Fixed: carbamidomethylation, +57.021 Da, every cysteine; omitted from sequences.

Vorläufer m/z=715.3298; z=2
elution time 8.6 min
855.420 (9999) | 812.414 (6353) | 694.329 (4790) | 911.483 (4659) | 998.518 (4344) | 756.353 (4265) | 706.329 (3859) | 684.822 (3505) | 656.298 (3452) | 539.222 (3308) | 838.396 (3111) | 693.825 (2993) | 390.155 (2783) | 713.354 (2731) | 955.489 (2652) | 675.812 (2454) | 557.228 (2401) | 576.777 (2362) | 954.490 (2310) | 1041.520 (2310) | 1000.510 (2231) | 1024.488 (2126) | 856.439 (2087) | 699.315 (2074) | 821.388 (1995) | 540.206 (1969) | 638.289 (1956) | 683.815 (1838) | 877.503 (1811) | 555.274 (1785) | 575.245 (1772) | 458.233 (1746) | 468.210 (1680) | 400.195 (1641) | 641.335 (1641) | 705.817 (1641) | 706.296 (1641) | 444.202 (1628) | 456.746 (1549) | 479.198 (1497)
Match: EMQSVVDAK[+43.0058]HDK
Estimated probability: 35%
Could also be: none
Observed mass: 1428.645 Da
Ion assignments:
| m/z | ion |
|---|---|
| 557.228 | b5-H2O |
| 575.245 | b5 |
| 576.777 | y10-NH3 2+ |
| 641.335 | y5 |
| 656.298 | b6-H2O |
| 706.329 | p-H2O 2+ |
| 756.353 | y6 |
| 838.396 | y7-NH3 |
| 855.420 | y7 |
| 954.490 | y8 |
| 955.489 | y8 iso1 |
| 1024.488 | y9-NH3 |
| 1041.520 | y9 |

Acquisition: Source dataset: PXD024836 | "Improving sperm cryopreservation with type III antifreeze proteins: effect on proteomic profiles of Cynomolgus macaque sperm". Experimental condition: organism: Macaca fascicularis; material: sperm. The proteins were cleaved with trypsin. Spectra were acquired on timsTOF Pro.